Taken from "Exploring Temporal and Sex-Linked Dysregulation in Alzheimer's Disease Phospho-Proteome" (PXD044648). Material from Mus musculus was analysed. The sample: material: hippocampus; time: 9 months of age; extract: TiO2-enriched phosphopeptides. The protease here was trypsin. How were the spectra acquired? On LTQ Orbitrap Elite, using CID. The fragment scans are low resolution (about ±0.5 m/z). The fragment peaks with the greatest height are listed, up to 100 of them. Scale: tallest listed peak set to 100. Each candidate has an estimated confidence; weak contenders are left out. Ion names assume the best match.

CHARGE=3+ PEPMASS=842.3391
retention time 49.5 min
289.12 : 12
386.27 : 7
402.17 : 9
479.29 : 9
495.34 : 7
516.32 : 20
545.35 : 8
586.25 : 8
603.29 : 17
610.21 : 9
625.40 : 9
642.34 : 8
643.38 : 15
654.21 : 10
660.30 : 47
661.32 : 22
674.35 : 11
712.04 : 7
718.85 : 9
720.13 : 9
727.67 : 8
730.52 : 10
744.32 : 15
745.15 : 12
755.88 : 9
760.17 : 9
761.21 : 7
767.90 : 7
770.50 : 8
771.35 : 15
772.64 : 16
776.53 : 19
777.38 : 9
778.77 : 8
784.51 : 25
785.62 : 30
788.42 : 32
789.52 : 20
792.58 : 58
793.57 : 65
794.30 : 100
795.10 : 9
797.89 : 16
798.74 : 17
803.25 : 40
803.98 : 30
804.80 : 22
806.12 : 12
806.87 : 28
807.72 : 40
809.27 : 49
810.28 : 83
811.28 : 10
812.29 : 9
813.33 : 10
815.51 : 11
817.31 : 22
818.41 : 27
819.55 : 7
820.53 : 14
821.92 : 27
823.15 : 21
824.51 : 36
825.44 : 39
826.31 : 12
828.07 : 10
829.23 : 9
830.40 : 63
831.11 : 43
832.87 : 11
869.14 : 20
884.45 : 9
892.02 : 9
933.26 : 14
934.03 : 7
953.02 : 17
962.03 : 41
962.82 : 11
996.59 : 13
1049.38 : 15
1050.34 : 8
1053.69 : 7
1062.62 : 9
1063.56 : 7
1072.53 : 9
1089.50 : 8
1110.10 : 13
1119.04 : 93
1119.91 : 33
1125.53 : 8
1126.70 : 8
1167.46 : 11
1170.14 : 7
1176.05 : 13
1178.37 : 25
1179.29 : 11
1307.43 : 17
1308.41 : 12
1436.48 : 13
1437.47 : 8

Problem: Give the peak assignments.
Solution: y2+ +NR = 289.12 | y3+ +L = 402.17 | y4+ +N = 516.32 | y5+ +S = 603.29 | y6+ +G = 660.30 | y7+ +Q = 788.42 | y10+ +DGE = 1089.50 | y10++ = 545.35 | y11++ +E = 610.21 | y12++ +E = 674.35 | y14++ +EE = 803.25 | b6+ = 625.40 | b9+ +S(ph)QE = 1049.38 | b10+ +E = 1178.37 | b11+ +E = 1307.43 | b11++ = 654.21 | b12+ +E = 1436.48 | b12++ = 718.85 | b13++ +D = 776.53 | b16++ +GEQ = 933.26 | b17++ +G = 962.03 | b19++ +SN = 1062.62 | b20++ +L = 1119.04 | b21++ +N = 1176.05 | y5-NH3+ = 586.25 | y6-H2O+ = 642.34 | y6-NH3+ = 643.38 | y7-H2O+ = 770.50 | y7-NH3+ = 771.35 | b13-H3PO4++ = 727.67 | b14-H3PO4++ = 755.88 | b15-H3PO4++ = 820.53 | b16-H3PO4++ = 884.45 | b17-H2O++ = 953.02 | b18-H2O++ = 996.59 | b20-H2O++ = 1110.10 | y18++ or y10-NH3+ = 1072.53 | y6+ M+1 = 661.32 | y7+ M+1 = 789.52 | b9+ M+1 = 1050.34 | b10+ M+1 = 1179.29 | b11+ M+1 = 1308.41 | b12+ M+1 = 1437.47

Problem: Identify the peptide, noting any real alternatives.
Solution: NGPLNES(ph)QEEEEDGEQGSNLNR
How sure: firm, 99%